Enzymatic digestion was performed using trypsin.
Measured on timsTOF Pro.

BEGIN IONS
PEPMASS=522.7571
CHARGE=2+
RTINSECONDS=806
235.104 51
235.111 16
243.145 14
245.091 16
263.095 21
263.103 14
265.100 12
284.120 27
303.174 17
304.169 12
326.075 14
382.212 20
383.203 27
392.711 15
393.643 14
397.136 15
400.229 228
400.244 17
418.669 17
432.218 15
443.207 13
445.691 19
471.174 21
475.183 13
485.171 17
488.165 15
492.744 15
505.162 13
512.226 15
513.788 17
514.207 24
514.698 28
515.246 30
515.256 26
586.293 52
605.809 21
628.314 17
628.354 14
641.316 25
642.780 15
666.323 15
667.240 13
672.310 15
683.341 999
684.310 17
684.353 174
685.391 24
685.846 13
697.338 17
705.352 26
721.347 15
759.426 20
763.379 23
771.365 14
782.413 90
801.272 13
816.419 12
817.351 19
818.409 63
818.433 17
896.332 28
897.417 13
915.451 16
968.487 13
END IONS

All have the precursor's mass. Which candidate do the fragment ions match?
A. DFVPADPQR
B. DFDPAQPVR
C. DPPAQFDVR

The answer is A.

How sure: high, 99%
What each peak is:
245.091: b2-H2O
263.103: b2
303.174: y2
383.203: y3-NH3
400.229: y3
515.256: y4
586.293: y5
666.323: y6-NH3
683.341: y6
782.413: y7